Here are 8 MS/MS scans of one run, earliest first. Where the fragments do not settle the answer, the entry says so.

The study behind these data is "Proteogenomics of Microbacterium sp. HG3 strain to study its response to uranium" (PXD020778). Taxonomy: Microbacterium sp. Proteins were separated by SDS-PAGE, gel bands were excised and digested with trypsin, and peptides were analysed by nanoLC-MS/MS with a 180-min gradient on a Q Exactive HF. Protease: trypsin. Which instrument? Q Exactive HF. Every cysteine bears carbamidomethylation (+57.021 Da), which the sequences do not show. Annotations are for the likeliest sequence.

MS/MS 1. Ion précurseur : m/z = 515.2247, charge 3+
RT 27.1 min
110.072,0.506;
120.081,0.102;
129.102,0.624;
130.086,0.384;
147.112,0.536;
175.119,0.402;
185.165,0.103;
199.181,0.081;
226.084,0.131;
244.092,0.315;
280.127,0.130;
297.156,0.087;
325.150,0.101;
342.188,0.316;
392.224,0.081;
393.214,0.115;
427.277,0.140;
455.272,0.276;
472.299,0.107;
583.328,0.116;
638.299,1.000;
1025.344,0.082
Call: no peptide assigned
Neutral mass: 1542.652 Da

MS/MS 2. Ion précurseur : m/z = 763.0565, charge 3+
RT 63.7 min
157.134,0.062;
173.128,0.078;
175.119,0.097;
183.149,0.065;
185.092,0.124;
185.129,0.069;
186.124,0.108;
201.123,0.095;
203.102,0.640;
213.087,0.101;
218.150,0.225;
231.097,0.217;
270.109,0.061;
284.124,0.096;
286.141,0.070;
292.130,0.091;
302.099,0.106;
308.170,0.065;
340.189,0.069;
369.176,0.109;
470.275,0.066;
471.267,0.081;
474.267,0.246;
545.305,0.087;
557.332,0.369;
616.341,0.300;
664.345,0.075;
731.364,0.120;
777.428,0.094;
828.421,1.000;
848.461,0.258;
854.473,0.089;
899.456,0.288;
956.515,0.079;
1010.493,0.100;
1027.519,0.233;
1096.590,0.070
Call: no peptide assigned
Neutral mass: 2286.148 Da

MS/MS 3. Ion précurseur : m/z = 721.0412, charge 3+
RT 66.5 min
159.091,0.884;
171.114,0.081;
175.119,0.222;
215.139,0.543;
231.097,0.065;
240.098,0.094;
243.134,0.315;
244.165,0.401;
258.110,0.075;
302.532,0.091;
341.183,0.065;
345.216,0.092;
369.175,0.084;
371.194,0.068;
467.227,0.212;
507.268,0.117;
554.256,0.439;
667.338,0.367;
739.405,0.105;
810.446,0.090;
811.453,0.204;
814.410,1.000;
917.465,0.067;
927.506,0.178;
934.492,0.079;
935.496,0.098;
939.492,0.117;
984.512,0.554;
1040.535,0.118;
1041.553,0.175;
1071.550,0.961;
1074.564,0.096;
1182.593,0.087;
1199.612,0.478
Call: unidentified
Neutral mass: 2160.102 Da

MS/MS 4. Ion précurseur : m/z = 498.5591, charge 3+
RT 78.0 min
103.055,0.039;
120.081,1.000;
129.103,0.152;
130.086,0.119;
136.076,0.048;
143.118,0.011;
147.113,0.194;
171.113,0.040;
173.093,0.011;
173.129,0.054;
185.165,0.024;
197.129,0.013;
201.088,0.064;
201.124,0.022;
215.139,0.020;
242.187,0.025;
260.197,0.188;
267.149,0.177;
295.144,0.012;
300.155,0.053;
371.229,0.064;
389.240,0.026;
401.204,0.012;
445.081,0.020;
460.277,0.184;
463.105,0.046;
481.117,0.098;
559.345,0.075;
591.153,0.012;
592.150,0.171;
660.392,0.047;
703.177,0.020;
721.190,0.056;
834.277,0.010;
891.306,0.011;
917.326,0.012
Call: none found
Neutral mass: 1492.655 Da

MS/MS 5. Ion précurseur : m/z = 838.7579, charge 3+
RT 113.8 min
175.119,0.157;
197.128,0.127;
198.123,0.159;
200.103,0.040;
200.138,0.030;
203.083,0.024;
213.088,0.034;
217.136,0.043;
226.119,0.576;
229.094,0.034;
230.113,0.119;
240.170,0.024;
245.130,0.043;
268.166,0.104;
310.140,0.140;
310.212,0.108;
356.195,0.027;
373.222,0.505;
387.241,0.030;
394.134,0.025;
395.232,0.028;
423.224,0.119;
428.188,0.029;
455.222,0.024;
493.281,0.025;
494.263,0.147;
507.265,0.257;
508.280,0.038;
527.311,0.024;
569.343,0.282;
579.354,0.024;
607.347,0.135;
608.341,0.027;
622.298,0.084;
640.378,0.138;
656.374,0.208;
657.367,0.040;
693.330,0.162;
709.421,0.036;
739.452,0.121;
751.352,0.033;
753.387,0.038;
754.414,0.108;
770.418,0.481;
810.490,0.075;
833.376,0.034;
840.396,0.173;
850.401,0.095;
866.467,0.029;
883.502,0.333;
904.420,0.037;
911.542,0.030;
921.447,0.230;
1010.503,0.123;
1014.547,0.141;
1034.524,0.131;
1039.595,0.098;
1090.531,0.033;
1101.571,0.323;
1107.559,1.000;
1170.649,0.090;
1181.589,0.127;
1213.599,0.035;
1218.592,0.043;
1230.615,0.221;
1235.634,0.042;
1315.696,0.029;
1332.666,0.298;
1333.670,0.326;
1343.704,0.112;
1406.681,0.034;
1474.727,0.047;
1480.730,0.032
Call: no peptide assigned
Neutral mass: 2513.252 Da
Some peaks fit a peptide that may have been co-isolated: MAKPVIVATQMLESMINSPVPTR, 3+, precursor 838.45. Ions: 175.119: y1, 203.083: b2, 373.222: y3, 569.343: y5, 656.374: y6, 739.452: b7, 770.418: y7, 810.490: b8, 883.502: y8, 911.542: b9, 1014.547: y9, 1039.595: b10, 1101.571: y10, 1230.615: y11, 1343.704: y12

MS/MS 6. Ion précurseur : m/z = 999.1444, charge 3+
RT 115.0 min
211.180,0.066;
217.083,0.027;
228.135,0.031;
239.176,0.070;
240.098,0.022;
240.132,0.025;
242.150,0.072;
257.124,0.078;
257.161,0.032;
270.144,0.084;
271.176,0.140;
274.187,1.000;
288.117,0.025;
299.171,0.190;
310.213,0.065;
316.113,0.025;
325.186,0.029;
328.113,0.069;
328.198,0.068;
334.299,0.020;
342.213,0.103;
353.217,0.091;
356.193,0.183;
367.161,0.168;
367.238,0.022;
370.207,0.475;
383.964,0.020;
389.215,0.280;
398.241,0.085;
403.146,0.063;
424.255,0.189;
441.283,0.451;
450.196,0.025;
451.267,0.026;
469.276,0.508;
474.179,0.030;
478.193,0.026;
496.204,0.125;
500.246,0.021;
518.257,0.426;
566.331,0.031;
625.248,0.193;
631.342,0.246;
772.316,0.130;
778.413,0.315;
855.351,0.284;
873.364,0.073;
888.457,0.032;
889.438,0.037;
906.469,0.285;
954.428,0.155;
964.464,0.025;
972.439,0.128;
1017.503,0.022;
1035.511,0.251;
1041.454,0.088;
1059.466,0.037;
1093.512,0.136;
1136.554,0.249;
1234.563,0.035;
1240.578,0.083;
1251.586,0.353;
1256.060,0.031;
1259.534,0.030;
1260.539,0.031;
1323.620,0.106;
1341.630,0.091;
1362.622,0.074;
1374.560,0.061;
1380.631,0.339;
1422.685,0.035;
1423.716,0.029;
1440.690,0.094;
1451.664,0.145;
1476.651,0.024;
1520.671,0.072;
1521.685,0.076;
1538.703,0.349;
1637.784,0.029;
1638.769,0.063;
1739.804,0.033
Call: no reliable match
Neutral mass: 2994.411 Da

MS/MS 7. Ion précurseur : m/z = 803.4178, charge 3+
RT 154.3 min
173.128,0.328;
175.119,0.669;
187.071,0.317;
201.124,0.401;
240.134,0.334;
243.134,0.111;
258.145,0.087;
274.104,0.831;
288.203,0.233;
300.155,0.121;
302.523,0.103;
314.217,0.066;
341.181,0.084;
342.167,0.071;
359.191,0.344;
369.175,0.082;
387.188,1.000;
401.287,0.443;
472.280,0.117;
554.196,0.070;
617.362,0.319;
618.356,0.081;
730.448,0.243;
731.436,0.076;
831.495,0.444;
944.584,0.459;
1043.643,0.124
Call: none found
Neutral mass: 2407.232 Da

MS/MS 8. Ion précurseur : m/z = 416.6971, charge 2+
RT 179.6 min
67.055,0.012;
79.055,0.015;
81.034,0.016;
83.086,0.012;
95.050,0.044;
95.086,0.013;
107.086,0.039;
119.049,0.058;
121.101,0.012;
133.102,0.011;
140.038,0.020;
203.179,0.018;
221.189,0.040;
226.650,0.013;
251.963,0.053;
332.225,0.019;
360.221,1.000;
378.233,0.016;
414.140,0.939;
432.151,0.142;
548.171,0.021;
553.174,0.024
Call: unidentified
Neutral mass: 831.380 Da